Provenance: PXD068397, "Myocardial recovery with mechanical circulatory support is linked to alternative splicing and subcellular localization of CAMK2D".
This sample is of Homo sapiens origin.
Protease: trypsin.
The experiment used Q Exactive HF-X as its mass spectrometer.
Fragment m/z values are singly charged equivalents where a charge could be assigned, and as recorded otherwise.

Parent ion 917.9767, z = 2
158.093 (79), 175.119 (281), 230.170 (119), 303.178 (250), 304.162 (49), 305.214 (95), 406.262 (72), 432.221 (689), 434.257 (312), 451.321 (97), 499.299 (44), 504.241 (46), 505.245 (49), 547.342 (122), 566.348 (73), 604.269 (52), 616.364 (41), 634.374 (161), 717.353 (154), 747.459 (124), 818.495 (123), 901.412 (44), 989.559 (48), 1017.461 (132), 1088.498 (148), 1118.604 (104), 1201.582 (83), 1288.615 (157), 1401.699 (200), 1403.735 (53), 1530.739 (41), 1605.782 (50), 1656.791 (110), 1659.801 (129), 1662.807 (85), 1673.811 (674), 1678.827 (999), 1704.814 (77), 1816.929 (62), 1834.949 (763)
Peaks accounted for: y1-NH3 at 158.093 | y1 at 175.119 | y3 at 303.178 | intact tag at 305.214 | a1 at 406.262 | y4 at 432.221 | b1 at 434.257 | b2 at 547.342 | y6 at 604.269 | b3-H2O at 616.364 | b3 at 634.374 | y7 at 717.353 | b4 at 747.459 | b5 at 818.495 | b7 at 989.559 | y10 at 1017.461 | y11 at 1088.498 | b8 at 1118.604 | y12 at 1201.582 | y13 at 1288.615 | y14 at 1401.699 | b11 at 1403.735 | prec at 1834.949
Best match: [TMTpro]-ELSLAGNELGDEGAR - secure, 99%
Error: -0.3 ppm
Backbone bonds with an ion: 11 of 14
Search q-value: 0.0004
Measured neutral mass: 1833.939 Da
Residues the ladder does not order: G6-N7, G10-D11, G13-A14